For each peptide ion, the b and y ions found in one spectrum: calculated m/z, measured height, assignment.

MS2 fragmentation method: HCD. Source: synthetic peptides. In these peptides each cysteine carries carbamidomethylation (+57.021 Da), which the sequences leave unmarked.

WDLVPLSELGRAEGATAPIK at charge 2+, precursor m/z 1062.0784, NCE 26
```text
147.113 [0.06] "y1"
302.114 [0.15] "b2"
357.250 [0.48] "y3"
415.198 [0.46] "b3"
428.287 [0.10] "y4"
514.266 [0.17] "b4"
529.334 [0.08] "y5"
657.393 [0.13] "y7"
724.403 [0.02] "b6"
786.436 [0.02] "y8"
805.449 [1.00] "y16++"
854.983 [0.10] "y17++"
857.473 [0.02] "y9"
883.957 [0.03] "b17++"
911.525 [0.87] "y18++"
932.484 [0.03] "b18++"
969.039 [0.03] "y19++"
989.026 [0.06] "b19++"
1053.562 [0.48] "b9"
1070.595 [0.06] "y11"
1183.679 [0.03] "y12"
1399.754 [0.06] "y14"
1466.764 [0.09] "b13"
1609.891 [0.33] "y16"
1766.907 [0.13] "b17"
```

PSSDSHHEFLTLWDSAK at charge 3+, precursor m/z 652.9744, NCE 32
```text
147.113 [0.52] "y1"
185.092 [0.34] "b2"
218.150 [0.13] "y2"
272.124 [0.05] "b3"
305.182 [0.47] "y3"
374.654 [0.34] "b7++"
387.151 [0.11] "b4"
420.209 [0.27] "y4"
439.175 [0.60] "b8++"
512.710 [0.51] "b9++"
569.252 [0.25] "b10++"
606.288 [0.48] "y5"
611.242 [0.35] "b6"
619.775 [0.20] "b11++"
673.841 [0.32] "y11++"
676.318 [0.12] "b12++"
719.372 [0.29] "y6"
742.370 [0.28] "y12++"
785.886 [0.20] "y13++"
820.420 [0.47] "y7"
826.871 [0.09] "b14++"
886.916 [0.44] "y15++"
930.432 [1.00] "y16++"
933.504 [0.22] "y8"
1080.572 [0.30] "y9"
1209.615 [0.26] "y10"
1346.674 [0.10] "y11"
```

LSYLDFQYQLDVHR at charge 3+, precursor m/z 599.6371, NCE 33
```text
156.593 [0.01] "y2++"
175.119 [0.48] "y1"
201.123 [0.51] "b2"
206.127 [0.02] "y3++"
263.640 [0.02] "y4++"
312.178 [0.39] "y2"
320.182 [0.03] "y5++"
364.187 [0.20] "b3"
384.212 [0.02] "y6++"
411.246 [0.55] "y3"
465.743 [0.07] "y7++"
477.271 [0.02] "b4"
526.273 [0.66] "y4"
529.773 [0.10] "y8++"
592.298 [0.08] "b5"
603.307 [0.31] "y9++"
639.357 [0.80] "y5"
660.820 [0.40] "y10++"
717.362 [0.30] "y11++"
739.366 [0.03] "b6"
767.416 [0.71] "y6"
798.894 [0.17] "y12++"
842.410 [0.17] "y13++"
867.425 [0.04] "b7"
930.479 [1.00] "y7"
1058.538 [0.35] "y8"
1205.606 [0.19] "y9"
1320.633 [0.28] "y10"
1433.717 [0.05] "y11"
```

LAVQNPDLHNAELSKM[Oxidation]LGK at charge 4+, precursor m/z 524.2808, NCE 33
```text
147.113 [0.30] "y1"
185.128 [0.67] "b2"
204.134 [0.10] "y2"
284.197 [0.06] "b3"
317.218 [0.14] "y3"
415.220 [0.12] "y11+++"
452.915 [0.15] "y12+++"
464.254 [0.07] "y4"
496.776 [0.06] "y9++"
523.608 [0.50] "y14+++"
544.290 [0.05] "b15+++"
553.797 [0.08] "y10++"
561.623 [0.11] "y15+++"
593.302 [0.10] "b16+++"
604.309 [0.11] "y16+++"
622.327 [0.26] "y11++"
637.332 [0.13] "y17+++"
661.011 [0.05] "y18+++"
678.869 [0.34] "y12++"
679.381 [0.35] "y6"
736.382 [0.24] "y13++"
784.909 [1.00] "y14++"
792.465 [0.13] "y7"
841.930 [0.64] "y15++"
851.462 [0.10] "b8"
905.959 [0.12] "y16++"
921.507 [0.09] "y8"
992.544 [0.09] "y9"
1106.587 [0.14] "y10"
1243.646 [0.08] "y11"
```

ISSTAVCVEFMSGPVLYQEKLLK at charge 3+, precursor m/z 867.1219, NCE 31
```text
147.113 [0.39] "y1"
201.123 [0.67] "b2"
260.197 [0.27] "y2"
389.203 [0.20] "b4"
630.419 [0.23] "y5"
758.477 [0.30] "y6"
826.958 [0.39] "y14++"
891.479 [0.22] "y15++"
921.540 [0.67] "y7"
941.013 [0.27] "y16++"
1021.029 [1.00] "y17++"
1034.625 [0.48] "y8"
1070.563 [0.55] "y18++"
1106.081 [0.24] "y19++"
1156.605 [0.26] "y20++"
1230.746 [0.64] "y10"
1243.637 [0.30] "y22++"
1287.767 [0.70] "y11"
1374.799 [0.76] "y12"
1505.840 [0.47] "y13"
1652.908 [0.26] "y14"
1781.951 [0.36] "y15"
```

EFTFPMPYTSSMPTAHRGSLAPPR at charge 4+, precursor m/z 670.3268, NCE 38
```text
175.119 [0.37] "y1"
272.172 [0.04] "y2"
277.118 [0.17] "b2"
369.224 [0.13] "y3"
420.570 [0.10] "y12+++"
427.254 [0.05] "y8++"
531.302 [0.12] "y10++"
581.826 [0.15] "y11++"
630.352 [1.00] "y12++"
642.660 [0.06] "y18+++"
695.872 [0.16] "y13++"
697.399 [0.08] "y7"
739.388 [0.30] "y14++"
782.904 [0.50] "y15++"
833.428 [0.78] "y16++"
914.960 [0.24] "y17++"
963.486 [0.68] "y18++"
```